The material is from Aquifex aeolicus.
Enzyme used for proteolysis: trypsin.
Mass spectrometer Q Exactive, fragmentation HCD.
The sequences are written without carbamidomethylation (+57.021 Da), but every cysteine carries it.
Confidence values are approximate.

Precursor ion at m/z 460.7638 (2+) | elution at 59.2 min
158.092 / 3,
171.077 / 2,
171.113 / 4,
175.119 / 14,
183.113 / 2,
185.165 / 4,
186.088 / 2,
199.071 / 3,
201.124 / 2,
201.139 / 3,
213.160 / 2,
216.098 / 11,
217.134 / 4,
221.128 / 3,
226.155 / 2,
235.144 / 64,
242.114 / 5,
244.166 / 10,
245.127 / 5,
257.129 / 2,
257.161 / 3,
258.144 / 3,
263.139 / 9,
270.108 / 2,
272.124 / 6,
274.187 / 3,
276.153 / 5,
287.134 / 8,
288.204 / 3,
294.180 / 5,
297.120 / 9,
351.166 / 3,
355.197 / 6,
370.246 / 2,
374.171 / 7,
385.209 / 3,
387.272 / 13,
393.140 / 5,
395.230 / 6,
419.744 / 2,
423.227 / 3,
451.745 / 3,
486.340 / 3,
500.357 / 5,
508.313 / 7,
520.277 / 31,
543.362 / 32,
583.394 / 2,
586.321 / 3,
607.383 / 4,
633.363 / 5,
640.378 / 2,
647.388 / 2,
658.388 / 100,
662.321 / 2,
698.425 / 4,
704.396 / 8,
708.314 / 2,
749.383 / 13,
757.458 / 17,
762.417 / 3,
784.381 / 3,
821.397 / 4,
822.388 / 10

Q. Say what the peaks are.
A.
658.388 → y6
235.144 → a2
543.362 → y5
757.458 → y7
175.119 → y1
387.272 → y3
263.139 → b2
272.124 → int. VDG
245.127 → b2-18
185.165 → int. VI-28
158.092 → y1-17
274.187 → y2
257.161 → y2-17
486.340 → y4
385.209 → int. DGVI
640.378 → y6-18
213.160 → int. VI
370.246 → y3-17

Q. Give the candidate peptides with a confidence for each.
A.
1. YVDGVIVR, high
Probably mixed in: TNALPFEK, 2+, precursor 460.25. Ions: b2 216.098, y2 276.153, b3 287.134, y3 423.227, y4 520.277, y5 633.363, y6 704.396